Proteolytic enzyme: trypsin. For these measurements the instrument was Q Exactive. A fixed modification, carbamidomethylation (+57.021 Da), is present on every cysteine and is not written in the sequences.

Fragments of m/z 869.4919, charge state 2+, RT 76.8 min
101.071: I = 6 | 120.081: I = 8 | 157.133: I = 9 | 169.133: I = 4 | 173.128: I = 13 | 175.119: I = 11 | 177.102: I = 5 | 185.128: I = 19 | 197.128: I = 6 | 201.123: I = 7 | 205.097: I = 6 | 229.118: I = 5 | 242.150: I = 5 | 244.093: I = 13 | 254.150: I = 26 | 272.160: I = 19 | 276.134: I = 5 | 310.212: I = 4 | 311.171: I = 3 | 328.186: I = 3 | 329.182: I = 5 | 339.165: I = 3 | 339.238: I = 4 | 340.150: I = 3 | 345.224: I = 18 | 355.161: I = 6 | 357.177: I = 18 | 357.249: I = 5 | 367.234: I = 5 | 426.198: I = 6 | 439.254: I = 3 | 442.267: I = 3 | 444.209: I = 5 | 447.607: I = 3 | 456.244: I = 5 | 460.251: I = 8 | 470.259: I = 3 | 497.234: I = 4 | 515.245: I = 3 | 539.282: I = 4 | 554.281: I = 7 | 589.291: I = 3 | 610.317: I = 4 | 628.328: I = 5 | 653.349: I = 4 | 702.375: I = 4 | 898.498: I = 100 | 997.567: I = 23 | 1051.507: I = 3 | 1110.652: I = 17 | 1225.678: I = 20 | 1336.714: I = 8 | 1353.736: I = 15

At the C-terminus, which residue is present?
Arginine (R).

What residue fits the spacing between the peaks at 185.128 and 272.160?
The peaks are 87.032 apart, matching serine (S) with residue mass 87.032.

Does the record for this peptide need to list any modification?
No.

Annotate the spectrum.
immonium Q	101.071
a2	157.133
int(VP-CO)	169.133
int(SI-CO)	173.128
y1	175.119
b2	185.128
int(VP)	197.128
int(SI)	201.123
int(DL)	229.118
int(IQ)	242.150
int(QD)	244.093
b3-H2O	254.150
b3	272.160
int(LVP)	310.212
int(SIQ-H2O)	311.171
int(DLV)	328.186
int(SIQ)	329.182
y3	345.224
int(IQD)	357.177
b4-H2O	367.234
int(PVLE)	439.254
int(SIQD)	444.209
int(QDLV)	456.244
y4	460.251
int(IQDL)	470.259
int(PVLED)	554.281
y5	589.291
b6-H2O	610.317
b6	628.328
int(PVLEDV)	653.349
y6	702.375
y8	898.498
y9	997.567
y10	1110.652
y11	1225.678
y12-NH3	1336.714
y12	1353.736

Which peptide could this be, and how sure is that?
{"IASIQDLVPVLEDVAR": "99%"}